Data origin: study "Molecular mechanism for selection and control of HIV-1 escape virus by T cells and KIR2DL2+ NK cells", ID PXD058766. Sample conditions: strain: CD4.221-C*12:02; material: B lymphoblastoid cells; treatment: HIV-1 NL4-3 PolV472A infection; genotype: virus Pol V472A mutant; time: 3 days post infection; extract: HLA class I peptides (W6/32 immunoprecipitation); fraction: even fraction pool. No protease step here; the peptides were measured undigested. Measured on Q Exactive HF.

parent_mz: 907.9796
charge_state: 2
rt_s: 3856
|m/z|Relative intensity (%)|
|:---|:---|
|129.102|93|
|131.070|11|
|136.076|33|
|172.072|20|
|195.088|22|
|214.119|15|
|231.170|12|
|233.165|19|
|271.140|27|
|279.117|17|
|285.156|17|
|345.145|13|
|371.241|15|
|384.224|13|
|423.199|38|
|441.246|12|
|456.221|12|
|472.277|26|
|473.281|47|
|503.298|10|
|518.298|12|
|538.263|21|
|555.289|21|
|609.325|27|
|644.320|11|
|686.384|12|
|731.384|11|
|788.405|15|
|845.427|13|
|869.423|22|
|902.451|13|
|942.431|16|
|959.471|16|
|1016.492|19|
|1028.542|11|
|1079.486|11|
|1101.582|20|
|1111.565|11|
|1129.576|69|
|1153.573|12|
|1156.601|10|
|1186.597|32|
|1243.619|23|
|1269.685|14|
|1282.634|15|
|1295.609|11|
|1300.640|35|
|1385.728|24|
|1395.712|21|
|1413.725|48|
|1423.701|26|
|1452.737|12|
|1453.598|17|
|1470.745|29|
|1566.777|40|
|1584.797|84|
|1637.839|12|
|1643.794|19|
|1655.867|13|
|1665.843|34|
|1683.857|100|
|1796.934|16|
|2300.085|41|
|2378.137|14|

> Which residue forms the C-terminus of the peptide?
That is leucine or isoleucine (L/I).

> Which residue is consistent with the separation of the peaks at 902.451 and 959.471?
Peak-to-peak difference 57.020; matches glycine (G), residue mass 57.021.

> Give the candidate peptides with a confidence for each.
FLKGGGGGGGGGGGLGGGLGNVL - 0.99

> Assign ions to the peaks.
{"int GN": 172.072, "int NV": 214.119, "y2": 231.170, "a2": 233.165, "int GNV": 271.140, "int LGN": 285.156, "b3-H2O": 371.241, "y4-H2O": 384.224, "b5": 503.298, "y8": 686.384, "b9": 731.384, "b10": 788.405, "b11": 845.427, "b12": 902.451, "b13": 959.471, "b14": 1016.492, "a15": 1101.582, "b15-H2O": 1111.565, "b15": 1129.576, "b16": 1186.597, "b17": 1243.619, "b18-H2O": 1282.634, "b18": 1300.640, "a19": 1385.728, "b19-H2O": 1395.712, "b19": 1413.725, "b20-H2O": 1452.737, "b20": 1470.745, "b21-H2O": 1566.777, "b21": 1584.797, "a22": 1655.867, "b22-H2O": 1665.843, "b22": 1683.857}
Likely interfering peptide: HGIDPTGTYHGDSDLQLDRISVYY (3+), giving b2 195.088, y2 345.145, b4 423.199, b9 942.431, y8 1028.542, b10 1079.486, y9 1156.601, y10 1269.685, b14 1453.598, y14 1643.794, y20 2300.085, b22 2378.137